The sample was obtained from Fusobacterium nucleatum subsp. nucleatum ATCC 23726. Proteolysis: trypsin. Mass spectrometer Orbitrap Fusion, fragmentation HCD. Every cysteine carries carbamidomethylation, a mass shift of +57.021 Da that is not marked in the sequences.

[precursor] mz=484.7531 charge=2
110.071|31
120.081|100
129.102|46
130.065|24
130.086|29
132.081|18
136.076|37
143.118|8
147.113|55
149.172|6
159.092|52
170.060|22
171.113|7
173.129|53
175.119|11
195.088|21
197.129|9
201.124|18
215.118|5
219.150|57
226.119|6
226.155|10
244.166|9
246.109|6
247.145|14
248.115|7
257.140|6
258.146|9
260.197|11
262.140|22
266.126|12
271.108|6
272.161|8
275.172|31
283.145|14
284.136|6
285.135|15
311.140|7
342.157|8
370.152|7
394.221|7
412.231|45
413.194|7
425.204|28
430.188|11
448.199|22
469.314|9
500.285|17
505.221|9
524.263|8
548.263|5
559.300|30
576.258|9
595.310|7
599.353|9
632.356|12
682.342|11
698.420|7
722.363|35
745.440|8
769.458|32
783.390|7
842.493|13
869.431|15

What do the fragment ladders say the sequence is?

Charge 2+ and m/z 484.7531 put the neutral mass of the precursor at 967.492 Da.

Reading the y ions from the C-terminus, with water plus a proton (19.018) as the start:
y1 147.113: +128.095 = K
y ion 275.172: +128.059 = a gap that could be Q, or A + G
y ion 412.231: +137.059 = H
y ion 559.300: +147.069 = F
y ion 722.363: +163.063 = Y
y ion 869.431: +147.068 = F
Whole peptide (MH+) minus the last y ion: 99.07 = V

These steps get as far as VFYFH<gap 128.059>K, leaving the gaps open.

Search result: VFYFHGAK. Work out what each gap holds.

- GA: calculated 128.059, observed 128.059
Whole peptide: calculated 967.492 Da, measured 967.492.

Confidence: 99%
Assignments: 120.081 imm F | 219.150 a(2) | 147.113 y(1) | 129.102 y(1)-H2O | 412.231 y(4) | 136.076 imm Y | 722.363 y(6) | 110.071 imm H | 275.172 y(3) | 559.300 y(5) | 130.086 y(1)-NH3 | 448.199 int. YFH | 195.088 int. HG | 201.124 y(2)-NH3 | 285.135 int. FH | 869.431 y(7) | 283.145 int. FY-CO | 247.145 b(2) | 266.126 int. HGA | 505.221 int. YFHG | 258.146 y(3)-NH3 | 342.157 int. FHG | 394.221 y(4)-H2O | 311.140 int. FY | 413.194 int. FHGA | 257.140 int. FH-CO
Likely also present: TVAVVPVER/2 at m/z 485.29, with 175.119 y(1) | 272.161 b(3) | 500.285 y(4) | 599.353 y(5) | 698.420 y(6) | 769.458 y(7)